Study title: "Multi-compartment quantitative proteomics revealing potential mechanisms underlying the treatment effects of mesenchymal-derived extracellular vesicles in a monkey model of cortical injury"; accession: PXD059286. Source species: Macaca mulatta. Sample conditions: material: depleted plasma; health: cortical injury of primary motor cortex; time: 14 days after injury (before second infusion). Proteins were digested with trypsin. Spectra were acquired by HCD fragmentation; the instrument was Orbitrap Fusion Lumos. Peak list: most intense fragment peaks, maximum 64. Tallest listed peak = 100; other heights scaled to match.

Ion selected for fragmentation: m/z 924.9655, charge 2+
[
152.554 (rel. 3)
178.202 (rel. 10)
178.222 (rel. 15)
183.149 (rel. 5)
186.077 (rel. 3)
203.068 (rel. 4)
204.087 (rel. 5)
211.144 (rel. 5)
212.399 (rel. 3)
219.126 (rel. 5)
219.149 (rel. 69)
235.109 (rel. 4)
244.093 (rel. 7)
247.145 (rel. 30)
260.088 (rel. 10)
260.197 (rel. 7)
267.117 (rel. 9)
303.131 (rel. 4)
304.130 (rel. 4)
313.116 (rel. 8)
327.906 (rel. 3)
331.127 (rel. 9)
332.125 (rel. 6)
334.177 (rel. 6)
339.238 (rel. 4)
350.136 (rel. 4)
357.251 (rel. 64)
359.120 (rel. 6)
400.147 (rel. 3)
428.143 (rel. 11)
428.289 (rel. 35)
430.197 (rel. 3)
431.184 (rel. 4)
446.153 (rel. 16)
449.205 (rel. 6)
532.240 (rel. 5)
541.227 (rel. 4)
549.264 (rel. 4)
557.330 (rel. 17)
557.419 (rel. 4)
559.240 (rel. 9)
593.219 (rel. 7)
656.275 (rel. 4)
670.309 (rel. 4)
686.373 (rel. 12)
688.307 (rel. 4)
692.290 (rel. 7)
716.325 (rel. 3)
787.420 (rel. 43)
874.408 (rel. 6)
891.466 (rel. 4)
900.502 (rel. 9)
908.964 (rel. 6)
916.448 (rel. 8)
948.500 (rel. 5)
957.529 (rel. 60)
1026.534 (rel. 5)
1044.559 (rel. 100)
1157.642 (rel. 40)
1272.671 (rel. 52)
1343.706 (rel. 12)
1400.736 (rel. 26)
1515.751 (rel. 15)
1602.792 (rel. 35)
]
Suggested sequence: VFSN(+0.98)GADLSGITEEAPLK (confidence 99%)
Chemical formula: C81H129N19O30 | Measured neutral mass: 1847.916 Da | Order not fixed by the main ion series: V1-F2, L17-K18
Annotated peaks: int. PL-28 183.15 | int. SN(+0.98) 203.07 | int. PL 211.14 | a_2 219.15 | int. FS 235.11 | int. N(+0.98)GA 244.09 | b_2 247.15 | int. SN(+0.98)G 260.09 | y_2 260.20 | int. SN(+0.98)GA 331.13 | int. FSN(+0.98)-18 332.13 | b_3 334.18 | y_3-18 339.24 | int. FSN(+0.98) 350.14 | y_3 357.25 | int. N(+0.98)GAD 359.12 | y_4 428.29 | b_4 449.21 | y_5 557.33 | y_6 686.37 | b_7 692.29 | y_7 787.42 | y_8 900.50 | precursor-17(2+) 916.45 | y_9 957.53 | y_10 1044.56 | y_11 1157.64 | y_12 1272.67 | y_13 1343.71 | y_14 1400.74 | y_15 1515.75 | y_16 1602.79